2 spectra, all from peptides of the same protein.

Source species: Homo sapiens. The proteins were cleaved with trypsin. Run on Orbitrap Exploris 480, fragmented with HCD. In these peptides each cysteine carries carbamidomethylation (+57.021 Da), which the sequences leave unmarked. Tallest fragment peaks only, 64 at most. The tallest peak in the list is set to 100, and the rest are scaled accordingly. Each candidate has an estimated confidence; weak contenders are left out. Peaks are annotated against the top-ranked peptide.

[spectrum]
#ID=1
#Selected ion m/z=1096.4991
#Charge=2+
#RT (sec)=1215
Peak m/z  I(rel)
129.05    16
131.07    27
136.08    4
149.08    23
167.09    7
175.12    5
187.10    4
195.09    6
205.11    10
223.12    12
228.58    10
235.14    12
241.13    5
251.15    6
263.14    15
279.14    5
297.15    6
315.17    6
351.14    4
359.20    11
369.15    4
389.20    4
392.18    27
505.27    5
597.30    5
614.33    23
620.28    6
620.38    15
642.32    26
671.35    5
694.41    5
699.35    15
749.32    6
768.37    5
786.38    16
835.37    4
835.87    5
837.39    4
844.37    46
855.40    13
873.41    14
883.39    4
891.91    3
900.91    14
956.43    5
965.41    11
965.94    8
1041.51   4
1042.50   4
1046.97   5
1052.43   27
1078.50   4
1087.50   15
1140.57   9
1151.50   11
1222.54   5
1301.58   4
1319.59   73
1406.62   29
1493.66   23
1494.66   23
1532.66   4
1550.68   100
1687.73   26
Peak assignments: y15+ (1550.68), y12+ (1319.59), y16++ (844.37), y13+ (1406.62), y9+ (1052.43), b3+ (392.18), y16+ (1687.73), b5+ (642.32), y14+ isotope (1494.66), y14+ (1493.66), a5+ (614.33), b7+ (786.38), parent-H2O++ (1087.50), b6+ (699.35), b2+ (263.14), b8+ (873.41), y17++ (900.91), b8-H2O+ (855.40), a2+ (235.14), y3+ (359.20), y10+ (1151.50), b11+ (1140.57), internal HG-CO (167.09), internal HG (195.09), y5+ (620.28), internal LH (251.15), y6+ (749.32), y1+ (175.12), y11+ (1222.54), b4+ (505.27), b7-H2O+ (768.37), a6+ (671.35), y16-H2O++ isotope (835.87), y18-H2O++ (956.43), y19++ (1046.97), b10+ isotope (1042.50), b10+ (1041.51), y16-H2O++ (835.37), imm. Y (136.08), y15-H2O+ (1532.66), y12-H2O+ (1301.58), internal HGSS (369.15), y17-H2O++ (891.91)
Interpretation: VYELHGSSPAVSSEECTPSR, 99%

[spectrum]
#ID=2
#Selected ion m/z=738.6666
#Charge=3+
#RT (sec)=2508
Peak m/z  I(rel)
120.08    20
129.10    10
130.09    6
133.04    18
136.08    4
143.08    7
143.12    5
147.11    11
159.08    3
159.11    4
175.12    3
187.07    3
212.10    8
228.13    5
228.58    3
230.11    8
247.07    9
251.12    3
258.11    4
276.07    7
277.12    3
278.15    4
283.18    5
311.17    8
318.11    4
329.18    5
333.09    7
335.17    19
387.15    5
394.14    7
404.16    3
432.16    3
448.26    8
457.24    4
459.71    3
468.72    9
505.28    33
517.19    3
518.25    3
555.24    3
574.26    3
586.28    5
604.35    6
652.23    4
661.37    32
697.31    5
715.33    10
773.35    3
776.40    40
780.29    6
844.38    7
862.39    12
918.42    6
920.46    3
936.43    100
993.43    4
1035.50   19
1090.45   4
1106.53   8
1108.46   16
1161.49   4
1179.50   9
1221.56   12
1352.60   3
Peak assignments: y9+ (936.43), y8+ (776.40), y5+ (505.28), y7+ (661.37), imm. F (120.08), y10+ (1035.50), y3+ (335.17), imm. C(cam) (133.04), b10+ (1108.46), b8+ (862.39), y12+ (1221.56), y1+ (147.11), b7+ (715.33), y1-H2O+ (129.10), y9++ (468.72), internal MD (247.07), b11+ (1179.50), b3-H2O+ (212.10), b4-H2O+ (311.17), b3+ (230.11), y4+ (448.26), y11+ (1106.53), internal FMD (394.14), b8-H2O+ (844.38), internal CDG (333.09), internal CD (276.07), b2+ (143.08), y9-H2O+ (918.42), y6+ (604.35), y1-NH3+ (130.09), internal VQ (228.13), b7-H2O+ (697.31), b6+ (586.28), b4+ (329.18), internal QEE (387.15), y2+ (278.15), b5+ (457.24), internal QE (258.11), b11-H2O+ (1161.49), b9+ (993.43), internal MDA (318.11), b10-H2O+ (1090.45), y10++ (518.25), internal DA (187.07), y13+ (1352.60), internal AS (159.08), internal EF (277.12), internal VCDG (432.16), y9-H2O++ (459.71)
Interpretation: AASVQEEFMDAVCDGVGLGMK, 99%

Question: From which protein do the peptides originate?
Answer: Kinesin-like protein KIF14 (KIF14, Q15058).